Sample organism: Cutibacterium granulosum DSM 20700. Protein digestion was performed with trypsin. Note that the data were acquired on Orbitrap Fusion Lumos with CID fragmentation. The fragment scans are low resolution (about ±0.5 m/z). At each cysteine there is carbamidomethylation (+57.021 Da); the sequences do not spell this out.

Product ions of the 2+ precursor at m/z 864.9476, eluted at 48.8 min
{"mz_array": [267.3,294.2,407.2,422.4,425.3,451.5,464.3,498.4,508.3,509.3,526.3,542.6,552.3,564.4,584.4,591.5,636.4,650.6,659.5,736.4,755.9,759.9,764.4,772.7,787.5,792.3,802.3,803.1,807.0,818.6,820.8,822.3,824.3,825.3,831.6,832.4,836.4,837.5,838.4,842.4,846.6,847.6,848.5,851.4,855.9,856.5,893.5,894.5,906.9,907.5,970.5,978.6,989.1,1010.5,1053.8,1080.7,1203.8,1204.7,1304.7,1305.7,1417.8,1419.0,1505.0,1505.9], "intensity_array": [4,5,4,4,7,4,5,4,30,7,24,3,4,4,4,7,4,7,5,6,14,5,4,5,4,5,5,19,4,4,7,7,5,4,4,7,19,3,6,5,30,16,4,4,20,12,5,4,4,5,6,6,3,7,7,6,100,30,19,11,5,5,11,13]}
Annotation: y3 +LYR = 451.5, y5 +AQ = 650.6, y6 +W = 836.4, y7 +A = 907.5, y8 +A = 978.6, y10 +PQ = 1203.8, y11 +T = 1304.7, y12 +L = 1417.8, y13 +S = 1505.0, b4 = 425.3, b5 +T = 526.3, b8 +PQA = 822.3, b9 +A = 893.5, y6-H2O = 818.6, b3-H2O = 294.2, b4-H2O = 407.2, b5-H2O = 508.3, a5 = 498.4, p-H2O++ = 855.9, b5-H2O 13C = 509.3, y6 13C = 837.5, y10 13C = 1204.7, y11 13C = 1305.7
Peptide: SHSLTPQAAWAQLYR (prob. 99%)
Modified residues: none
Elemental formula: C78H117N23O22
Share of listed intensity explained: 55%